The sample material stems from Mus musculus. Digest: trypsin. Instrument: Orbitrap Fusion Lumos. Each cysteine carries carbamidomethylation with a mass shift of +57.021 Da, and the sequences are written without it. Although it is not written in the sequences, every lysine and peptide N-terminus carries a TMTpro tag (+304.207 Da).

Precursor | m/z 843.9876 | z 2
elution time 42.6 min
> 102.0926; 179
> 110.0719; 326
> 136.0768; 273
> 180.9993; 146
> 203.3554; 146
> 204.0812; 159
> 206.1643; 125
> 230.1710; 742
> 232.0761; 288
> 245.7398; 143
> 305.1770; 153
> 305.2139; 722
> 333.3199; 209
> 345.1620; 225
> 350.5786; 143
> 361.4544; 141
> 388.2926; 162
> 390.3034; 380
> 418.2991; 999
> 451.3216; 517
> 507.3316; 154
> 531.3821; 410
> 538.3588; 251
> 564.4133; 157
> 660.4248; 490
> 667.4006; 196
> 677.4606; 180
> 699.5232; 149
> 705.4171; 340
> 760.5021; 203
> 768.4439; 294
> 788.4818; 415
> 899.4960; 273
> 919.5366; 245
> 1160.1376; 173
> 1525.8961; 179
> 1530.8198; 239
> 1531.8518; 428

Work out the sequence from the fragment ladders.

The precursor, m/z 843.9876 with charge state 2+, has neutral mass 1685.961 Da.

y series, reading in from the C-terminus, initial value water plus a proton (19.018):
y1 451.3216: +432.3038 = K(+304.21)
y2 538.3588: +87.0372 = S
y3 667.4006: +129.0418 = E
y4 768.4439: +101.0433 = T
y5 899.4960: +131.0521 = M
Step from the final y ion to the whole peptide (MH+): 787.47 = an unresolved gap

b series | from N-terminus | start H+ (1.007):
b1 418.2991: +417.2918 = L/I with the terminal +304.21
b2 531.3821: +113.0830 = L/I
b3 660.4248: +129.0427 = E
b4 788.4818: +128.0570 = Q
b5 919.5366: +131.0548 = M

Spectrum assigned to LIEQMTESK (calc. 1685.952 Da). Telling L from I takes more than these masses.

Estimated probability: 99%
Peaks accounted for: 305.2139: intact tag, 390.3034: a1, 418.2991: b1, 451.3216: y1, 531.3821: b2, 538.3588: y2, 660.4248: b3, 667.4006: y3, 768.4439: y4, 788.4818: b4, 899.4960: y5, 919.5366: b5